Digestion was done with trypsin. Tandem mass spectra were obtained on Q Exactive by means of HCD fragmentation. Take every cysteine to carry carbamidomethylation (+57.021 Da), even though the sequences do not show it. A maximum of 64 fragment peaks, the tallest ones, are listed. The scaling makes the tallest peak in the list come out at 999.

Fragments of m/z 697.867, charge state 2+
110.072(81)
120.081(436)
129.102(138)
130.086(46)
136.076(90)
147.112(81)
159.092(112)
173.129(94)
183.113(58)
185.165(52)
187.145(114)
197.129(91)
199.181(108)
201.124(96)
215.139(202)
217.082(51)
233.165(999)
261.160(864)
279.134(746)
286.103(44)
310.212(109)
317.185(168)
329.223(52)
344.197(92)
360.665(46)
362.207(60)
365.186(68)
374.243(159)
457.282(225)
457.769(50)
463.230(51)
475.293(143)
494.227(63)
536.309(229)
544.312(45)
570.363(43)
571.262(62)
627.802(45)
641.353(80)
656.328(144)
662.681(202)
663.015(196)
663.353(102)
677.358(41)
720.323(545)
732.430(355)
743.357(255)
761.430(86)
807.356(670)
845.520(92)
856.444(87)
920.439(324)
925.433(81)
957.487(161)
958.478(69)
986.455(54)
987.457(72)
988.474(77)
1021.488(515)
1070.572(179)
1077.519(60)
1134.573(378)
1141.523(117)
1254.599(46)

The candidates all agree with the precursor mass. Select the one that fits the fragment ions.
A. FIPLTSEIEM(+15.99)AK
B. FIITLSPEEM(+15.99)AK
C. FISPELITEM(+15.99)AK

Candidate B, FIITLSPEEM(+15.99)AK.

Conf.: 99%
Ions assigned: 120.081 F immonium, 129.102 y1-H2O, 130.086 y1-NH3, 147.112 y1, 187.145 int(IT-CO), 197.129 int(IT-H2O), 201.124 y2-NH3, 215.139 int(IT), 233.165 a2, 261.160 b2, 360.665 y6++, 365.186 y3, 374.243 b3, 457.282 b4-H2O, 475.293 b4, 494.227 y4, 570.363 b5-H2O, 656.328 y6-CH4SO, 720.323 y6, 743.357 y7-CH4SO, 807.356 y7, 856.444 y8-CH4SO, 920.439 y8, 957.487 y9-CH4SO, 1021.488 y9, 1070.572 y10-CH4SO, 1134.573 y10